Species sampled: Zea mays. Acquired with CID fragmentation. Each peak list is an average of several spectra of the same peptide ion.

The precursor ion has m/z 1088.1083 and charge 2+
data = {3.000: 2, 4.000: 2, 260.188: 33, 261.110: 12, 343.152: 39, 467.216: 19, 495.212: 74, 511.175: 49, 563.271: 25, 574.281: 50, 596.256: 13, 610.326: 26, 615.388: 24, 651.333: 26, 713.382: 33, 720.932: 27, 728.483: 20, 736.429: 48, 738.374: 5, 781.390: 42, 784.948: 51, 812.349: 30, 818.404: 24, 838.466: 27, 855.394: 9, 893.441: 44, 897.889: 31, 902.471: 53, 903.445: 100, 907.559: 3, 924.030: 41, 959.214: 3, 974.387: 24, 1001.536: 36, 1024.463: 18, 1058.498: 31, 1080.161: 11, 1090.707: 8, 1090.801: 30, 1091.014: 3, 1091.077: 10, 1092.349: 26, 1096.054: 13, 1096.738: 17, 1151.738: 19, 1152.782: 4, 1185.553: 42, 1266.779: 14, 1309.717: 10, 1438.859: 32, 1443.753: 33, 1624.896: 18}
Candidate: SMLYIETADRPGLLLEIIK (confidence 90%)
Modified residues: none
Share of listed intensity explained: 20%
Backbone bonds with an ion: 7 of 18
Interpreted peaks:
y2	260.188
y5	615.388
y6	728.483
y10	1151.738
y11	1266.779
y13	1438.859
b4	495.212
b9	1024.463
b16-17^2+	893.441